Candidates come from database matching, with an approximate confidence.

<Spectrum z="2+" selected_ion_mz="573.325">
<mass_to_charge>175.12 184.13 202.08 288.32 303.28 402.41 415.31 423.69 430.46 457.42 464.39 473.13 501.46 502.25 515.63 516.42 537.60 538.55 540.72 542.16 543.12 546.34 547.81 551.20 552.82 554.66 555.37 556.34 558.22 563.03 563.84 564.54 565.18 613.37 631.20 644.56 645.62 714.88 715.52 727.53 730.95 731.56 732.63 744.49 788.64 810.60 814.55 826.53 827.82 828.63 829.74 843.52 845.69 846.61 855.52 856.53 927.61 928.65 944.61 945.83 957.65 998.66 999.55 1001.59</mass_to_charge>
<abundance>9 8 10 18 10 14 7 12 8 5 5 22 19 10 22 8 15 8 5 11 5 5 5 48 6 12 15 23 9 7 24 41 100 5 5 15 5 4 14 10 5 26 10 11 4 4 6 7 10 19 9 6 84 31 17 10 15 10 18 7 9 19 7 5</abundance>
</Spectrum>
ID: [+57.0215]-SGVNSELVKR - 90%
Intensity explained: 45%
Taxon: Mus musculus
Measured neutral mass: 1144.635 Da
Order not shown by the fragments: none
Assigned peaks: y1 175.12 | y2 303.28 | y3 402.41 | y4 515.63 | y5 644.56 | y6 731.56 | y7 845.69 | y8 944.61 | y8²⁺ 473.13 | y9 1001.59 | y9²⁺ 501.46 | b2 202.08 | b4 415.31 | b7 744.49 | b8 843.52 | y8-NH3 927.61 | b2-H2O 184.13 | b6-H2O 613.37 | b7-NH3 727.53 | b8-NH3 826.53 | precursor-H2O²⁺ 564.54 | y5 iso1 645.62 | y6 iso1 732.63 | y7 iso1 846.61 | y8-NH3 iso1 928.65

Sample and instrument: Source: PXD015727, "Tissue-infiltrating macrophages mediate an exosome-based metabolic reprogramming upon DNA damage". Source organism: Mus musculus. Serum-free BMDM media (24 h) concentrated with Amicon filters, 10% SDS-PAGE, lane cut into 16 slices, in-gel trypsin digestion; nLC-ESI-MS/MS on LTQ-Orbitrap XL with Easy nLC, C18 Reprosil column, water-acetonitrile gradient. The peptides result from digestion with trypsin. The fragment scans are low resolution (about ±0.5 m/z).